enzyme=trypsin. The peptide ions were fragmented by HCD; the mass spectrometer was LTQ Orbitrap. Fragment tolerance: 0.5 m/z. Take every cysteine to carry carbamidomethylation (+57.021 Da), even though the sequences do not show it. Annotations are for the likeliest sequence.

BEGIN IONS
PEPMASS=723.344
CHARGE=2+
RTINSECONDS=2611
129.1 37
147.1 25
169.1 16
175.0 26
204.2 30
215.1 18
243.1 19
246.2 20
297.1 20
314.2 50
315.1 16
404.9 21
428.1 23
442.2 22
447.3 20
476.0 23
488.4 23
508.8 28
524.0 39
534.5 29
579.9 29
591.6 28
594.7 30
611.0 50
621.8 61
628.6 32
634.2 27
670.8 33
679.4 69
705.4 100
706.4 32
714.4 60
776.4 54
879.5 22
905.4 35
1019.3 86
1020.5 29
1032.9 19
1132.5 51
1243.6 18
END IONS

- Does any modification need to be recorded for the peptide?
  Modifications to report: none.

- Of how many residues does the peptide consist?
  Residues: 13.

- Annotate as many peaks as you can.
  - 175.0: y1 +R
- 246.2: y2 +A
- 634.2: y5 +CDL
- 705.4: y6 +A
- 776.4: y7 +A
- 905.4: y8 +E
- 1019.3: y9 +N
- 1132.5: y10 +I
- 314.2: b3 +GQQ
- 169.1: b2-NH3
- 297.1: b3-NH3
- 1243.6: y11-NH3 or a12
- 714.4: p-H2O++
- 706.4: y6 M+1
- 1020.5: y9 M+1

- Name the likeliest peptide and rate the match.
  #1 GQQINEAACDLAR | confident

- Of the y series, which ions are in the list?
  y1, y2, y5, y6, y7, y8, y9 and y10.

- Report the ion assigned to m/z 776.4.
  Assignment for m/z 776.4: y7, i.e. the last 7 residues (AACDLAR), charge 1+.

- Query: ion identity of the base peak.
  m/z 705.4 is assigned as y6, that is, the last 6 residues (ACDLAR), charge 1+.